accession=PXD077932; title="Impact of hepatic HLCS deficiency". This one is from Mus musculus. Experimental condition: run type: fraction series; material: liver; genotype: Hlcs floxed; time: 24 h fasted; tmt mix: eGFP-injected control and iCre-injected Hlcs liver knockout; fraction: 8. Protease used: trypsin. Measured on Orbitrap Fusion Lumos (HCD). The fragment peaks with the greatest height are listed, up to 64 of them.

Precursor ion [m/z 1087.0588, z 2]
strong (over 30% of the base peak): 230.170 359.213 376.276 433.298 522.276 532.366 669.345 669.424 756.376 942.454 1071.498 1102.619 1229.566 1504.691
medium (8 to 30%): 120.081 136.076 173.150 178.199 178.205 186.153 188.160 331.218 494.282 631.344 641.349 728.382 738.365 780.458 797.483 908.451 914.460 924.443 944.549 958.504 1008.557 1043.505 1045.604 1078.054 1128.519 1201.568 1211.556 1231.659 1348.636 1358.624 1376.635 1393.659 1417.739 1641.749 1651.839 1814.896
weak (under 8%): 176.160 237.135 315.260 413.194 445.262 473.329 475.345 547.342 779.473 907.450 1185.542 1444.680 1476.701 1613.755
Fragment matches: 376.276 y1 +K[TMT6plex] | 433.298 y2 +G | 532.366 y3 +V | 669.424 y4 +H | 797.483 y5 +Q | 944.549 y6 +F | 1045.604 y7 +T | 1102.619 y8 +G | 1231.659 y9 +E | 1417.739 y10 +W | 1651.839 y12 +FS | 1814.896 y13 +Y | 359.213 b1 +[TMT6plex]-E | 522.276 b2 +Y | 669.345 b3 +F | 756.376 b4 +S | 942.454 b5 +W | 1071.498 b6 +E | 1128.519 b7 +G | 1229.566 b8 +T | 1376.635 b9 +F | 1504.691 b10 +Q | 1641.749 b11 +H | 780.458 y5-NH3 | 738.365 b4-H2O | 924.443 b5-H2O | 1211.556 b8-H2O | 1358.624 b9-H2O | 331.218 a1 | 494.282 a2 | 641.349 a3 | 728.382 a4 | 914.460 a5 | 1043.505 a6 | 1201.568 a8 | 1348.636 a9 | 1476.701 a10 | 1613.755 a11 | 1078.054 precursor-H2O++ | 237.135 internal HV | 413.194 internal FQH | 120.081 immonium F | 136.076 immonium Y | 230.170 cleaved tag
Hits: {"[TMT6plex]-EYFSWEGTFQHVGK[TMT6plex]": "confident"}
Mods: a TMT 6/10/11-plex tag on the N-terminus and a TMT 6/10/11-plex tag on K14 | Backbone bonds with an ion: 13 of 13 | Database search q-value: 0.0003 | From protein: Elongation factor 1-gamma (Eef1g, Q9D8N0) | Residues: 415-428 | Order taken from the database: none